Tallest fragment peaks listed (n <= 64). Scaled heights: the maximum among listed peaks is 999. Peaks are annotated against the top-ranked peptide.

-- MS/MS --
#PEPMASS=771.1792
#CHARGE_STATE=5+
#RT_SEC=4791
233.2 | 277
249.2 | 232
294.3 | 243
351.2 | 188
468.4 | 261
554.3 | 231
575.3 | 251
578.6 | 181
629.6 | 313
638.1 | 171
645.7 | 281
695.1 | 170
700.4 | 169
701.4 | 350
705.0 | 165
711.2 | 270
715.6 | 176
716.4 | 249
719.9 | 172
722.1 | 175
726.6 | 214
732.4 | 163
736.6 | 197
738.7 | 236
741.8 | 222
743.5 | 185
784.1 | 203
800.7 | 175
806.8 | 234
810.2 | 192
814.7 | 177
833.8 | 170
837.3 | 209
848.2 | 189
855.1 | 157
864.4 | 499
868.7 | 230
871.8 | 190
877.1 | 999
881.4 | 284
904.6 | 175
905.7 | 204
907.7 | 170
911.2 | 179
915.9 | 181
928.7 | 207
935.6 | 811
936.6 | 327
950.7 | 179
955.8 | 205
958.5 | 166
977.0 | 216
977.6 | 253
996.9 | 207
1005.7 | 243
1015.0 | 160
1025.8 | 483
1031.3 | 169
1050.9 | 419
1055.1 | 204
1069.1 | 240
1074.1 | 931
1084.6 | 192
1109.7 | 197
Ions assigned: {"629.6": "y(6)", "700.4": "y(7) +A", "814.7": "y(8) +N", "928.7": "y(10) +GG", "877.1": "y(17)++", "950.7": "y(18)++ +F", "1015.0": "y(19)++ +E", "719.9": "b(12)++", "784.1": "b(13)++ +Q", "977.0": "b(17)++", "1050.9": "b(18)++ +F", "837.3": "b(7)-H2O"}
Matches:
1) FFSDKETFHDIAQVASEFPEAQHYVGGNAALIGQK - 0.90
Formula: C175H255N45O54; Error: +0.1 ppm; Backbone bonds with an ion: 9 of 34; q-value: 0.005; Residues whose order the peaks leave open: F1-A12, V14-S16, P19-V25, A30-K35

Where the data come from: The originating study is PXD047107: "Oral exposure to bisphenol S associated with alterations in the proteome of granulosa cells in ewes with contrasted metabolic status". Species: Ovis aries. Sample conditions: strain: Ile-de-France; material: granulosa cells from preovulatory follicles; fraction: gel band 2. Protease: trypsin. Instrument for these spectra: LTQ Orbitrap Velos. Fragment masses are of low resolution, good to about 0.5 m/z.